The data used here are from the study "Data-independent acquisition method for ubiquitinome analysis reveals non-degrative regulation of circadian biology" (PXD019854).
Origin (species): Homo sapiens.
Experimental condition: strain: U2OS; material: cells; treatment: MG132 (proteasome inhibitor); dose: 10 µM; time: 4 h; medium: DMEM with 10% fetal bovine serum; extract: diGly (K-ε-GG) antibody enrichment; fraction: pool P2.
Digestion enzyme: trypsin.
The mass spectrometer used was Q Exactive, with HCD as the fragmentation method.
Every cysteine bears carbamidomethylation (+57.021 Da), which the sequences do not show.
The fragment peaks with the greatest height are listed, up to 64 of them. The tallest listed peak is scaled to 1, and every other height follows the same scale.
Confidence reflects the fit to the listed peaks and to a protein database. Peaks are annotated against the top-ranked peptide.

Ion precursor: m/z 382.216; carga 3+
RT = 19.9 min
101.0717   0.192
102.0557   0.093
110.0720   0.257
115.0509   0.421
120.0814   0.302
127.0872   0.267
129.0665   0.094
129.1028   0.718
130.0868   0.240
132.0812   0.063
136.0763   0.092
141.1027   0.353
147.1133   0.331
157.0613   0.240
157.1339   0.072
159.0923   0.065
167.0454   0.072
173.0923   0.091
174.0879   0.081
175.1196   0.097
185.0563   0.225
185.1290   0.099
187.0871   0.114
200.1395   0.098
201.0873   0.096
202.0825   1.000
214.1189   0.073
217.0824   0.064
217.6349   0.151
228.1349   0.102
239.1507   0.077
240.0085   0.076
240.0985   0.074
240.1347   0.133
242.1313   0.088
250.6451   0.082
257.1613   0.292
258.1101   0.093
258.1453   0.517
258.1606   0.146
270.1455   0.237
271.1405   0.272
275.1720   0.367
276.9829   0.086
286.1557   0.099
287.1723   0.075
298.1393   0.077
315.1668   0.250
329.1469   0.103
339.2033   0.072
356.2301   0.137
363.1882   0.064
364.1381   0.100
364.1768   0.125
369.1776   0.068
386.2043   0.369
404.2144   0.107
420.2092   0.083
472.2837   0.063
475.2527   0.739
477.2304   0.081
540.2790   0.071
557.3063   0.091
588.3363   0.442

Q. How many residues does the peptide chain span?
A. The peptide is 9 residues long.

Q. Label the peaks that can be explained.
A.
147.1133,y1+
275.1720,y2+
404.2144,y3+
475.2527,y4+
588.3363,y5+
472.2837,y7++
202.0825,b2+
315.1668,b3+
557.3063,b4+
129.1028,y1-H2O+
130.0868,y1-NH3+
257.1613,y2-H2O+
258.1453,y2-NH3+
386.2043,y3-H2O+
286.1557,y5-NH3++
185.0563,b2-NH3+
298.1393,b3-NH3+
540.2790,b4-NH3+
174.0879,a2+
287.1723,a3+
157.1339,internal IA-CO
173.0923,internal AE-CO
185.1290,internal IA
200.1395,internal NL-CO
201.0873,internal AE
228.1349,internal NL
240.0985,internal EQ-H2O
258.1101,internal EQ
329.1469,internal AEQ
356.2301,internal LK(gg)
101.0717,Q immonium
102.0557,E immonium

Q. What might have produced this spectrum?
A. SNLK(gg)IAEQK (confidence 99%)